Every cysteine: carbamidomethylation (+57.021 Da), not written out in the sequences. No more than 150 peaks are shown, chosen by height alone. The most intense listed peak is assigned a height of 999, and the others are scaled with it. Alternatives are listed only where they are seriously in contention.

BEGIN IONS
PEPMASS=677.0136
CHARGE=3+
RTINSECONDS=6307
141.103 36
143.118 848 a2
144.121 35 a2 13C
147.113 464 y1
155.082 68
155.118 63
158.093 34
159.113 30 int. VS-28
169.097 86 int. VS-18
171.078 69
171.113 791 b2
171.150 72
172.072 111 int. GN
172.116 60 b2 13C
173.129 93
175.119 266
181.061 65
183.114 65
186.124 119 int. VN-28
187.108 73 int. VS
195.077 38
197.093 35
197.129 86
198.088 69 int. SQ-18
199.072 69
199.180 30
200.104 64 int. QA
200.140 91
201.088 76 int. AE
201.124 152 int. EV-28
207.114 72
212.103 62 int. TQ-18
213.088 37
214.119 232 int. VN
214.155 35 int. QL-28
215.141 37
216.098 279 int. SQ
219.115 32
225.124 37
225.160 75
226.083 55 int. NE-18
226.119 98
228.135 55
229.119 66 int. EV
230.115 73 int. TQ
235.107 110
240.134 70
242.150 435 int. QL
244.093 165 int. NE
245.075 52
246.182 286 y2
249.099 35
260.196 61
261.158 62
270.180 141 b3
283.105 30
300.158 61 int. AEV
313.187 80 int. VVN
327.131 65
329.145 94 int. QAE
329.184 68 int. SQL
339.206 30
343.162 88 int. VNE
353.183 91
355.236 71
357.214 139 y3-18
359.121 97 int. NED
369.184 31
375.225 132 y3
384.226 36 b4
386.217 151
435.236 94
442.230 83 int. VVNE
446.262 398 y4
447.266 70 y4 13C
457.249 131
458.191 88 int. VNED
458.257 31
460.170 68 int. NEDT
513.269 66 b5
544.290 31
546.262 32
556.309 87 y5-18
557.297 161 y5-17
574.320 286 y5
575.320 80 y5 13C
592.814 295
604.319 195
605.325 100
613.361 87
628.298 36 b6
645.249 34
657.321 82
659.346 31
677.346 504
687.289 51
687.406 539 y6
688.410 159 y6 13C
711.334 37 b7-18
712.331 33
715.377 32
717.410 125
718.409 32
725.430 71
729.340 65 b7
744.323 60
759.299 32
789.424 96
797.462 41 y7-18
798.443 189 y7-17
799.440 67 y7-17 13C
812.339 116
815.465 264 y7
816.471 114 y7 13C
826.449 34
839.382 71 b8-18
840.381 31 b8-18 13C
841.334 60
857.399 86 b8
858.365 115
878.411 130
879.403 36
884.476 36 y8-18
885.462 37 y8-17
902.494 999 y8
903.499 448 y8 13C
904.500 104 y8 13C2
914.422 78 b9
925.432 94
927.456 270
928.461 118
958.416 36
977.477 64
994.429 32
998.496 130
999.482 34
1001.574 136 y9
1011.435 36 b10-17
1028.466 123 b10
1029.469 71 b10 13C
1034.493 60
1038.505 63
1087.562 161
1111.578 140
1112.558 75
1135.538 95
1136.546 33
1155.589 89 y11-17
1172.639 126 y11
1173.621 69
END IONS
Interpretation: AVVNEDTQGNVSQLQAEVK
Confidence in the match: firm
Modifications: none; Formula: C84H141N25O33; Error: +3.3 ppm; Bonds covered: 17 of 18; Observed mass: 2028.019 Da; Order not shown by the fragments: A1-V2

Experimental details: The sample was prepared from Homo sapiens. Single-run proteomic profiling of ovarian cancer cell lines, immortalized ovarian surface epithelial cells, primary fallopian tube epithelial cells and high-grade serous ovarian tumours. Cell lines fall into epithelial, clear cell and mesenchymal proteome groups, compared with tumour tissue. Sample conditions: material: cell line; strain: HEYA8. Digestion protease: trypsin. The fragmentation method was HCD.